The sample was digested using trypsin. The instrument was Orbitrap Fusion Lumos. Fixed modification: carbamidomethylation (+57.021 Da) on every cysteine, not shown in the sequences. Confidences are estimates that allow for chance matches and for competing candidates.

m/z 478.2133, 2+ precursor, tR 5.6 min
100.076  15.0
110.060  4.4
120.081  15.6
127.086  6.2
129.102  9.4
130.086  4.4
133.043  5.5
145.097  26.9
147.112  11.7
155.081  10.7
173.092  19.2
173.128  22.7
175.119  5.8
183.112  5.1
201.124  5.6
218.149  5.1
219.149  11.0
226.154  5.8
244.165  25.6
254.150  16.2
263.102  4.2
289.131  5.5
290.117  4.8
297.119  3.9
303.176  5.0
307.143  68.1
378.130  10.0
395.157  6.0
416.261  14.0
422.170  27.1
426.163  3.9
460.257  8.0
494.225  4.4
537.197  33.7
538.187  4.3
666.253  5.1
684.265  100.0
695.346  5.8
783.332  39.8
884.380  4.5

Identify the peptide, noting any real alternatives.
1) ATVFDDCK (confidence 99%)

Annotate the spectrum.
y1 147.112
y2 307.143
y3 422.170
y4 537.197
y5 684.265
y6 783.332
y7 884.380
b2 173.092
y1-H2O 129.102
y1-NH3 130.086
y2-H2O 289.131
y2-NH3 290.117
y5-H2O 666.253
b2-H2O 155.081
b3-H2O 254.150
a2 145.097
a3 244.165
int TV-CO 173.128
int TV-H2O 183.112
int TV 201.124
int FD 263.102
int FDD 378.130
F immonium 120.081
C(cam) immonium 133.043

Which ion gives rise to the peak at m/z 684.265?
Peak at m/z 684.265, assigned y5: the last 5 residues (FDDCK), charge 1+.

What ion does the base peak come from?
Assignment for m/z 684.265: y5, i.e. the last 5 residues (FDDCK), charge 1+.

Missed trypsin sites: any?
None.

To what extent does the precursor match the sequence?
The calculated m/z comes out at 478.2131, for an error of +0.4 ppm.